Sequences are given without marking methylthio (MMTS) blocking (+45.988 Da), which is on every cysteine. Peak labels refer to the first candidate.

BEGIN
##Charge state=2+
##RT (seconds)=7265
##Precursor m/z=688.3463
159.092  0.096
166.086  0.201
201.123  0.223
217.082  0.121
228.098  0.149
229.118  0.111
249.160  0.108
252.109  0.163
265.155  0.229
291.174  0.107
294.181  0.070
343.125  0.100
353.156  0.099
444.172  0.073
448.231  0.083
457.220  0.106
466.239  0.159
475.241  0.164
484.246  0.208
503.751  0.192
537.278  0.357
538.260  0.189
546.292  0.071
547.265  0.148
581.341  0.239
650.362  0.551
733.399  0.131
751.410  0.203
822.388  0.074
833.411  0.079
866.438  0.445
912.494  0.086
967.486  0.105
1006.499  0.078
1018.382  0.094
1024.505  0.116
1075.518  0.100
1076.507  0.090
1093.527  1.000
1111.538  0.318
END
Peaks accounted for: 166.086 -> y1; 217.082 -> int. TD; 252.109 -> b2; 265.155 -> y2; 353.156 -> b3; 448.231 -> b4-18; 466.239 -> b4; 475.241 -> b9-18^2+; 484.246 -> b9^2+; 503.751 -> b10-18^2+; 537.278 -> b5; 547.265 -> b11-18^2+; 650.362 -> b6; 733.399 -> b7-18; 751.410 -> b7; 866.438 -> b8; 967.486 -> b9; 1006.499 -> b10-18; 1024.505 -> b10; 1093.527 -> b11-18; 1111.538 -> b11
Peptide matches: {"NHTLALTDTGSVF": 0.99}
Mods: none; Backbone bonds with an ion: 11 of 12; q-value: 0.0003; From protein: Protein RCC2 (Rcc2, Q8BK67); Taxon: Mus musculus; Precursor neutral mass: 1374.678 Da; Cleavage: one end was not made by the enzyme

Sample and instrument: Biological source: Mus musculus. Conditions of this sample: strain: TSGFP trophoblast stem cell line; material: trophoblast stem cells; genotype: Tbl1x-3xFlag overexpression; treatment: PD0325901; dose: 3 µM; extract: anti-FLAG co-immunoprecipitation of nuclear extract, on-bead digest; method: Orbitrap Fusion Lumos. Proteolysis was carried out with trypsin. Ion dissociation was performed by HCD.